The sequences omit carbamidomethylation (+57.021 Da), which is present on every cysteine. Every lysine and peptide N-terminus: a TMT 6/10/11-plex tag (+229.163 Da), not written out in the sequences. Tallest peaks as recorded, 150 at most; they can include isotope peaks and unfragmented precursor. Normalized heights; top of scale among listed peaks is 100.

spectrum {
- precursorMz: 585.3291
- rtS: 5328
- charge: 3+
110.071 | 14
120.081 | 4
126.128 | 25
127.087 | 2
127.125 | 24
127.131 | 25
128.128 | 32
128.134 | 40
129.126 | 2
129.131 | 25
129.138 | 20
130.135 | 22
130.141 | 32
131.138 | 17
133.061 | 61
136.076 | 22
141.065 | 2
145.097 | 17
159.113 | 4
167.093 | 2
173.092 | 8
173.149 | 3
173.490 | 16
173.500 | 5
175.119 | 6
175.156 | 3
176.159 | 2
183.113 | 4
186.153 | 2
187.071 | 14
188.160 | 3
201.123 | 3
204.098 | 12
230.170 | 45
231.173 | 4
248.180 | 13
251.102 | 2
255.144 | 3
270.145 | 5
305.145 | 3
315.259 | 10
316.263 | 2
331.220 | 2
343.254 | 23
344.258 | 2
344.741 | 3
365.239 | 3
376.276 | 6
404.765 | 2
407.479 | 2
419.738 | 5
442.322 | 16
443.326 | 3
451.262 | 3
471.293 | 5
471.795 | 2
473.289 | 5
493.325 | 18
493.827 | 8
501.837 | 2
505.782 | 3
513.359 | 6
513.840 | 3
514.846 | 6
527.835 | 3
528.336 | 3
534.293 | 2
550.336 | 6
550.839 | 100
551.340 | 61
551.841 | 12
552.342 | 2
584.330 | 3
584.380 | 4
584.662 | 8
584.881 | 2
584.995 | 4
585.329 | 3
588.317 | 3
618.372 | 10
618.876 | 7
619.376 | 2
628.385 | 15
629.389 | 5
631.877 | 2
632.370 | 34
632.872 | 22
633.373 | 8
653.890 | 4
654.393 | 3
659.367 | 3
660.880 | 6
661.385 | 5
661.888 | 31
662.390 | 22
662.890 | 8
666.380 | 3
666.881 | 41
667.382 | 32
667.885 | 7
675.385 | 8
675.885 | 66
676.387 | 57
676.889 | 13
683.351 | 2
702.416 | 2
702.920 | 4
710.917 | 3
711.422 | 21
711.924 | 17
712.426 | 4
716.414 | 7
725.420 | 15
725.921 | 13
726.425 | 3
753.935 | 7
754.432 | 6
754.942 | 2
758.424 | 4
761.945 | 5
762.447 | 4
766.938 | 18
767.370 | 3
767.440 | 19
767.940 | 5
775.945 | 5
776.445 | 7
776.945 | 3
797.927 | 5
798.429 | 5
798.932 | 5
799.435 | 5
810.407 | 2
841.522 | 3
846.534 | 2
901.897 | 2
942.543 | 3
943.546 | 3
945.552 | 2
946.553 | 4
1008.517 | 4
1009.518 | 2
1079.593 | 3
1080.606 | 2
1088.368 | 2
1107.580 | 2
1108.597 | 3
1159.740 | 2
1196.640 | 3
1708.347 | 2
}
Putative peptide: IVADKDYSVTAN
Reliability: secure
Elemental formula: C72[13C]8H130N16[15N]2O25; Monoisotopic mass: 1752.9664 Da; Precursor error: -0.5 ppm; Bonds covered: 11 of 11; Termini: one end was not made by the enzyme; Residues the ladder does not order: none
Fragment annotation: b(6)(2+) 550.839, b(8)(2+) 675.885, b(6)(2+) isotope 551.340, y(1) 133.061, b(8)(2+) isotope 676.387, tag ion 230.170, b(8)-H2O(2+) 666.881, reporter ion 128.134, b(7)(2+) 632.370, b(8)-H2O(2+) isotope 667.382, reporter ion 130.141, reporter ion 128.128, reporter ion 127.131, reporter ion 126.128, reporter ion 129.131, reporter ion 127.125, b(1) 343.254, b(7)(2+) isotope 632.872, reporter ion 130.135, immonium Y 136.076, reporter ion 129.138, b(10)-H2O(2+) isotope 767.440, b(10)-H2O(2+) 766.938, b(5)(2+) 493.325, reporter ion 131.138, int. TA-CO 145.097, b(2) 442.322, b(4) 628.385, b(9)(2+) 725.420, y(2)-NH3 187.071, b(9)(2+) isotope 725.921, b(8)(2+) 2nd isotope 676.889, y(2) 204.098, b(6)(2+) 2nd isotope 551.841, a(1) 315.259, b(7)(2+) 2nd isotope 633.373, b(5)(2+) isotope 493.827, int. TA 173.092, b(8)-H2O(2+) 2nd isotope 667.885, b(9)-H2O(2+) 716.414, b(10)(2+) isotope 776.445, b(3) 513.359, b(10)(2+) 775.945, b(4) isotope 629.389, b(10)-H2O(2+) 2nd isotope 767.940, int. DK 473.289, tag ion isotope 231.173, int. VT-H2O 183.113, b(2) isotope 443.326, b(10)(2+) 2nd isotope 776.945, int. DKD 588.317, p(3+) 585.329, y(3) 305.145, b(9)(2+) 2nd isotope 726.425, int. VT 201.123, a(1) isotope 316.263, b(1) isotope 344.258, b(6)(2+) 3rd isotope 552.342, int. YS 251.102, reporter ion 129.126

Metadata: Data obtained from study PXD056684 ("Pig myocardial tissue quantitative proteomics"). Sample organism: Sus scrofa domesticus. For digestion, trypsin was used. Acquisition details: instrument Orbitrap Fusion, fragmentation HCD.